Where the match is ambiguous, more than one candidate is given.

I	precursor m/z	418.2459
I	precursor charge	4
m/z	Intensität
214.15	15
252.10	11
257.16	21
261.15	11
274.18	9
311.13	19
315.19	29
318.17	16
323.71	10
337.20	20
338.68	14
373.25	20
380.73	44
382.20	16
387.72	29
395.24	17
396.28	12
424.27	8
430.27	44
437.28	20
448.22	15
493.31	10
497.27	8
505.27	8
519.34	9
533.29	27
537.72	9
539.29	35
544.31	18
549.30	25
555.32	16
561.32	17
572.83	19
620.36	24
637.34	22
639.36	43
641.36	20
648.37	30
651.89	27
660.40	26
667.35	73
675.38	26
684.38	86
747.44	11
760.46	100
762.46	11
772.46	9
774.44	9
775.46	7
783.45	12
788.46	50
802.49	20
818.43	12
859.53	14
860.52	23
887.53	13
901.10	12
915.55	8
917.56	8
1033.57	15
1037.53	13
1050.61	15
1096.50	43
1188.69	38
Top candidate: VGGHLRPGIVQS[Dehydrated]GGVVR
Certainty: 35%
Lower-ranked matches: something unlisted - 65%
Annotation: 257.16 y2-NH3, 274.18 y2, 373.25 y3, 387.72 b8++, 424.27 int. LRPG, 539.29 y6-NH3, 620.36 b6, 651.89 y13-NH3++, 660.40 y13++, 667.35 y7-NH3, 684.38 y7, 774.44 b8, 783.45 y8, 887.53 b9, 1033.57 y11-NH3, 1050.61 y11, 1188.69 y12-H2O

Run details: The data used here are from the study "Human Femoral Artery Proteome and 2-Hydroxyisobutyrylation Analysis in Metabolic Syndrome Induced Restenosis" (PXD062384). Organism: Homo sapiens. Enzymatic digestion was performed using trypsin. The mass spectrometer was timsTOF Pro. Processing: isotope clusters collapsed and converted to charge 1; other peaks left as measured.